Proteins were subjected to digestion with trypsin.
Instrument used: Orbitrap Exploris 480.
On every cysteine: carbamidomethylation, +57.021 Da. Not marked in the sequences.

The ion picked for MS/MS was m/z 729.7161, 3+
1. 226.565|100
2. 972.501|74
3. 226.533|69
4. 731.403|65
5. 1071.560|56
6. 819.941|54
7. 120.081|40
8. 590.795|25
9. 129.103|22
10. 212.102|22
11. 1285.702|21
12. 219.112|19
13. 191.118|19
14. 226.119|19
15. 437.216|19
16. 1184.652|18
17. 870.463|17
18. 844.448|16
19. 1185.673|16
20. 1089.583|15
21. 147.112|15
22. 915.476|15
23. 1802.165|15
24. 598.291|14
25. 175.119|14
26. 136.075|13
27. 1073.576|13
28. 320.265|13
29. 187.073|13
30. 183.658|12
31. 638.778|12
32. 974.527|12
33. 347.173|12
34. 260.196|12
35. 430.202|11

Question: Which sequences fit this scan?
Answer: {"FAQTTPQQTIVGASHNALFR": 0.99}

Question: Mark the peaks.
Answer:
m/z 120.081: imm. F
m/z 175.119: y1
m/z 191.118: a2
m/z 219.112: b2
m/z 226.119: internal PQ
m/z 347.173: b3
m/z 430.202: b4-H2O
m/z 819.941: y15++
m/z 844.448: y7
m/z 870.463: y16++
m/z 915.476: y8
m/z 972.501: y9
m/z 1071.560: y10
m/z 1184.652: y11
m/z 1285.702: y12

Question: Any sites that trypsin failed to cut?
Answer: No missed sites.

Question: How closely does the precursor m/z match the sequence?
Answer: Computed m/z 729.7150, giving +1.5 ppm error.